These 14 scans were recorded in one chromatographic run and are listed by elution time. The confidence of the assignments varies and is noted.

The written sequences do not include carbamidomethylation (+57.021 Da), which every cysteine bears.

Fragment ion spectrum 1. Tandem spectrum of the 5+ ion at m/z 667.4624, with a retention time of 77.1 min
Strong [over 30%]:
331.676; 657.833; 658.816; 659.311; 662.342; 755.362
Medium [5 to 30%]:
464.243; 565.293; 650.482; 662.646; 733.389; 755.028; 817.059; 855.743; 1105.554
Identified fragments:
y4	464.24
y5	565.29
y6	662.34
y6 2+	331.68
y7	733.39
Proposed sequence: MDHGSMQGMDHGAMDHSMMN[Deamidated]HGSDAPTTTSR via the M+2 peak - 30% / MDHGSMQGMDHGAMDHSMMNHGSDAPTTTSR via the M+3 peak - 20% / MDHGSMQ[Deamidated]GMDHGAMDHSMMNHGSDAPTTTSR via the M+2 peak - 5%
The 1 Da shift has two readings: isotope or deamidation.

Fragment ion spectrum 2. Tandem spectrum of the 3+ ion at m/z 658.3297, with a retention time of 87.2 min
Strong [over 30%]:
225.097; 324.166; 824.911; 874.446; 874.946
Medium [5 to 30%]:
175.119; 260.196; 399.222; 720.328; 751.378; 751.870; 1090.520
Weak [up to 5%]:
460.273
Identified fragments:
y1	175.12
y13 2+	751.38
y14 2+	824.91
y15 2+	874.45
b2	225.10
b3	324.17
y15 2+ isotope	874.95
Proposed sequence: SHVFGWKAEEAVENGRR via the M+1 peak - 90%
Backbone bonds with an ion: 4 of 16
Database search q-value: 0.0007
Order not shown by the fragments: S1-H2, G5-R16

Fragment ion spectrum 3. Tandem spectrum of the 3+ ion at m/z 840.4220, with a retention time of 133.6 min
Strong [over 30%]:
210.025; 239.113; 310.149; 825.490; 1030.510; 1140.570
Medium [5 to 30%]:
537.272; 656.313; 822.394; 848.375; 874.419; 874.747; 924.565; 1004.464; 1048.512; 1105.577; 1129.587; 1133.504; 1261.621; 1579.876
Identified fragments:
y7	848.38
y9	1004.46
y10	1133.50
y19 2+	1048.51
y21 2+	1140.57
b2	239.11
b3	310.15
b10 2+	537.27
Proposed sequence: THAIEAHIEALAKEGVTEDAEQR via the M+1 peak - 85%
Backbone bonds with an ion: 7 of 22
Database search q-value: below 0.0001
Order not shown by the fragments: T1-H2, E5-A10, L11-K13, G15-V16, T17-R23

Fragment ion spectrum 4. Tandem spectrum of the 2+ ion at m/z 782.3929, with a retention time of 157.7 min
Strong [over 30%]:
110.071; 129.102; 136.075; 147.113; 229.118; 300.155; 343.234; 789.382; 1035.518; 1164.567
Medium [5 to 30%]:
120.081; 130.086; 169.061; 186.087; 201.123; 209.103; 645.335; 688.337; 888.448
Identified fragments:
y6	688.34
y7	789.38
y8	888.45
y9	1035.52
y10	1164.57
b2	229.12
b3	300.16
a2	201.12
imm F	120.08
Proposed sequence: DLAVEFVTGDQVNR via the M+1 peak - 99%
Backbone bonds with an ion: 7 of 13
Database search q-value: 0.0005
Order not shown by the fragments: D1-L2, G9-R14

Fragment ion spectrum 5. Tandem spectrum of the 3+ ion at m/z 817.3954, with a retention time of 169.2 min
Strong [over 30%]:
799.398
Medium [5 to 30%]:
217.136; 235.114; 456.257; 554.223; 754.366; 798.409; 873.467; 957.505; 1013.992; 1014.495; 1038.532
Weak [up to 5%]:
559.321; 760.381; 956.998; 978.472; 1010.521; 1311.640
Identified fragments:
y6	760.38
y7	873.47
y8	1010.52
y16 2+	978.47
y17 2+	1013.99
y19 3+	754.37
y17 2+ isotope	1014.50
Proposed sequence: STPHASLENNTTWHLVEDLER via the M+1 peak - 90%
Backbone bonds with an ion: 6 of 20
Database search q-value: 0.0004
Order not shown by the fragments: S1-T2, P3-H4, S6-W13, V16-R21

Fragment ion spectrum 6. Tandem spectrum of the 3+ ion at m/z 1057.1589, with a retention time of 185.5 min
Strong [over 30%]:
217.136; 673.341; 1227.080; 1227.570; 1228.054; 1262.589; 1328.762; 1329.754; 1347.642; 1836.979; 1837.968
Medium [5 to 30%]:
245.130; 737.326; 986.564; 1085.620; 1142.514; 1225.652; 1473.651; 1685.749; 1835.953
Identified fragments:
y6	673.34
y13	1473.65
y13 2+	737.33
y15	1685.75
y22 2+	1227.08
y23 2+	1262.59
y25 2+	1347.64
Proposed sequence: AGMSQGLAGLFLEAHPDPDNAKCDGPCALR via the M+1 peak - 60%

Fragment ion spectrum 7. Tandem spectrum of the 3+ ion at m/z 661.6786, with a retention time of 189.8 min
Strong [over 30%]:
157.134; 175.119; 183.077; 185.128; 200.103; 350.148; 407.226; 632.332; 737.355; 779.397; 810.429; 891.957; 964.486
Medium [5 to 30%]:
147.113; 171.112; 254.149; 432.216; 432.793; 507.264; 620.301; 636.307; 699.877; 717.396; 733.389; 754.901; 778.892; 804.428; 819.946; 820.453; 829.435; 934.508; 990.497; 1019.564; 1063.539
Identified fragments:
y1	175.12
y4	507.26
y5	636.31
y6	737.36
y8	964.49
y9	1063.54
y12 2+	717.40
y13 2+	810.43
y14 2+	891.96
b2	200.10
b2-NH3	183.08
internal-YW	350.15
Proposed sequence: AQYWLEKVNLTEFANR via the M+1 peak - 99%
Backbone bonds with an ion: 9 of 15
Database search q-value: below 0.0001
Order not shown by the fragments: A1-Q2, L5-K7, N9-L10, F13-N15

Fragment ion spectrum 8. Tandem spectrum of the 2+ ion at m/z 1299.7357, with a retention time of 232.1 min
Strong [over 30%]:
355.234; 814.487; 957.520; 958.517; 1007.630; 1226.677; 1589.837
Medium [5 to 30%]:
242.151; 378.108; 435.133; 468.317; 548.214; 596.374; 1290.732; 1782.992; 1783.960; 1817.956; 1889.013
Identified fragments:
y7	814.49
y11	1226.68
y14	1589.84
b3	242.15
b4	355.23
b5	468.32
b6	596.37
b10	1007.63
b17	1782.99
Proposed sequence: AGLLIQLANLPEHPESVPINMLVK via the M+2 peak - 90%
Backbone bonds with an ion: 7 of 23
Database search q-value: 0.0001
Order not shown by the fragments: A1-L3, L7-L10, P11-H13, P14-V17, P18-K24

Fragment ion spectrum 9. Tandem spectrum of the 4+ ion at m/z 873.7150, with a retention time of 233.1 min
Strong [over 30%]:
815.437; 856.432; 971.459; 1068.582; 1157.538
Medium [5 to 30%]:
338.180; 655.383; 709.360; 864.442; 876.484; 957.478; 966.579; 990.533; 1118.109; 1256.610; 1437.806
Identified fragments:
y2	338.18
y6	709.36
y7	856.43
y8	971.46
y9	1157.54
y10	1256.61
b6	655.38
b9	966.58
b13	1437.81
b16 2+	876.48
b18 2+	990.53
b20 2+	1068.58
b21 2+	1118.11
Proposed sequence: RLSLANPTIQTLEKGEVEVGVVWDFNGLSYR via the M+1 peak - 65% / RLSLANPTIQTIEKGEVEVGVVWDFNGLSYR via the M+1 peak - 25%
I/L variants: identical fragment masses.

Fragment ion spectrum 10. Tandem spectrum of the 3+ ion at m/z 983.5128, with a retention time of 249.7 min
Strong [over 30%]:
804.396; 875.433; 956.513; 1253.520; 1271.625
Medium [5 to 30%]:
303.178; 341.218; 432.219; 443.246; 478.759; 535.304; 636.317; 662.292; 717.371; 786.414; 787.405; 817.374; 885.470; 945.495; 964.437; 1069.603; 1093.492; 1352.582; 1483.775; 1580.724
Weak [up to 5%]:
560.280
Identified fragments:
y6	636.32
y8	804.40
y9	875.43
y13	1271.63
b3	341.22
Proposed sequence: NLLVLYTGGTIGMLETPEGLAPAGGFEAR via the M+1 peak - 60%

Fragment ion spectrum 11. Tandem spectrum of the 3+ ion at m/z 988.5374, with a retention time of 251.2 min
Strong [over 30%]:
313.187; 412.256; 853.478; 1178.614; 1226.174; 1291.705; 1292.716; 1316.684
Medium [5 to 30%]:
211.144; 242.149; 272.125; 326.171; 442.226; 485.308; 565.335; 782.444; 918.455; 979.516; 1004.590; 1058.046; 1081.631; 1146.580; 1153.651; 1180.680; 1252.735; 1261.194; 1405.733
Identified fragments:
y8	918.46
y10	1178.61
y11	1291.71
y12	1405.73
y23 2+	1261.19
b3	242.15
b5	442.23
b14	1316.68
internal-AEA	272.13
y11 isotope	1292.72
Proposed sequence: AVAEAAGGSFKDIVKLNIFLTDLSHFAK via the M+1 peak - 90%
Backbone bonds with an ion: 7 of 27
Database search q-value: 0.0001
Order not shown by the fragments: A1-A3, E4-A5, A6-V14, K15-L16, F19-L20, T21-K28

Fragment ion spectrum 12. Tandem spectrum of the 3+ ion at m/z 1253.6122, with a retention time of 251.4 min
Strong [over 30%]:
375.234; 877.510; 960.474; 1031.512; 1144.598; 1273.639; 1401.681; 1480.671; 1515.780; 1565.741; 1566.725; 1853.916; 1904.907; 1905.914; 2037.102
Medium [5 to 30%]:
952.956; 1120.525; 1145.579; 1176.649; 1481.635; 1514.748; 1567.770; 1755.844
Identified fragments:
y3	375.23
y8	960.47
y9	1031.51
y10	1144.60
y11	1273.64
y12	1401.68
b16	1565.74
Proposed sequence: LGLTSAIDAGGGYQNFPDDYSVIQELADNDQLTVR via the M+3 peak - 55%

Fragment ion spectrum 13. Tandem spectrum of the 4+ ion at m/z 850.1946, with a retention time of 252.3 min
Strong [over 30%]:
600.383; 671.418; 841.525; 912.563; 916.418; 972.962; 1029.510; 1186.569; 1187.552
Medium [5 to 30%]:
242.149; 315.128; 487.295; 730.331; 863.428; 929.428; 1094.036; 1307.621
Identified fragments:
y4	487.30
y5	600.38
y6	671.42
y8	841.53
y9	912.56
b17 2+	916.42
b18 2+	972.96
b19 2+	1029.51
b22 2+	1186.57
internal-QL	242.15
internal-QAD	315.13
Proposed sequence: LWSEAQHDQLAAHGSAEILQADLAGLALQLAR via the M+1 peak - 85%
Backbone bonds with an ion: 9 of 31
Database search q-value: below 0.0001
Order not shown by the fragments: L1-E17, Q20-D22, G25-L26, Q29-R32

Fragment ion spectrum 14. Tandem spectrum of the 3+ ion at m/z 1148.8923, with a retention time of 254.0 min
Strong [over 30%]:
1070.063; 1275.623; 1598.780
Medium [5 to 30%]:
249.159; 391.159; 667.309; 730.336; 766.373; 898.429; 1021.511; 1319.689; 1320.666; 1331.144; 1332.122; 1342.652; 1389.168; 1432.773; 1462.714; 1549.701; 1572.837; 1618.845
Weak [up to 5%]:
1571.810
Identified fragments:
y10	1021.51
y13	1319.69
y14	1432.77
y15	1618.85
y23 2+	1275.62
y25 2+	1389.17
y26 2+	1462.71
b5	667.31
b6	766.37
y24-NH3 2+	1331.14
a2	249.16
internal-DQF	391.16
Proposed sequence: YIDQFVQPENYEEGIWLNALSESLEGSGKK via the M+1 peak - 80% / YIDQFVQPENYEEGIWLNALSDSLEGSAKK via the M+1 peak - 10%
The fragments do not clearly separate these candidates.

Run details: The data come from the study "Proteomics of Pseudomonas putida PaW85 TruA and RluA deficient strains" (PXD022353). Material from Pseudomonas putida KT2440 was analysed. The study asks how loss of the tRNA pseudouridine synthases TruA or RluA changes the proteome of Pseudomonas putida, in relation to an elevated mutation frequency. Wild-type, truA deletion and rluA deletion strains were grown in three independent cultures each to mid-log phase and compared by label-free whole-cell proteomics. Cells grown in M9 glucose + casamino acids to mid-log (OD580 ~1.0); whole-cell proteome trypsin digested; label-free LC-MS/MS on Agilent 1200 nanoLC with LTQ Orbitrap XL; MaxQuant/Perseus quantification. Experimental condition: strain: PaW85 (KT2440 isogenic); material: whole cells; genotype: wild type; medium: M9 glucose + casamino acids; time: mid-log phase. For digestion, trypsin was used. What were the spectra measured on? LTQ Orbitrap XL.